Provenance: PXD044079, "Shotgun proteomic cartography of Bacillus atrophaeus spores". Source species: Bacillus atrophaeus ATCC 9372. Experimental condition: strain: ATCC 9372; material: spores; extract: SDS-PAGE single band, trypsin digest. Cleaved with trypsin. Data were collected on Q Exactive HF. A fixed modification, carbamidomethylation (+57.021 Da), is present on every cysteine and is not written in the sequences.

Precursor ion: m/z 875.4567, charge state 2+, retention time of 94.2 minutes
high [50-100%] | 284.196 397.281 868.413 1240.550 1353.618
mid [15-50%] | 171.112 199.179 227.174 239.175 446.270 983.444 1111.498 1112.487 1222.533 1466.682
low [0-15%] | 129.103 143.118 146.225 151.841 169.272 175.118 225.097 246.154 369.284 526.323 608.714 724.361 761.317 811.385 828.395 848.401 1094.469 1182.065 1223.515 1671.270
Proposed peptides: {"AVLLIEQDGSYDTVAR": "almost certain"}
Mods: none | Formula: C76H124N20O27 | Calculated monoisotopic mass: 1748.8945 Da | Mass error: +2.5 ppm | Bonds covered: 12 of 15 | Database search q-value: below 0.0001 | Source protein: Glycolate oxidase subunit (BATR1942_12100, A0ABM5LZQ0) | Protein's organism: Bacillus atrophaeus | Residues whose order the peaks leave open: A1-V2, Y11-D12, T13-V14
Peak assignments:
143.118 → a2
171.112 → b2
175.118 → y1
199.179 → LL-28 internal
227.174 → LL internal
246.154 → y2
284.196 → b3
369.284 → a4
397.281 → b4
446.270 → y4
724.361 → y6
811.385 → y7
868.413 → y8
983.444 → y9
1094.469 → y10-17
1111.498 → y10
1222.533 → y11-18
1223.515 → y11-17
1240.550 → y11
1353.618 → y12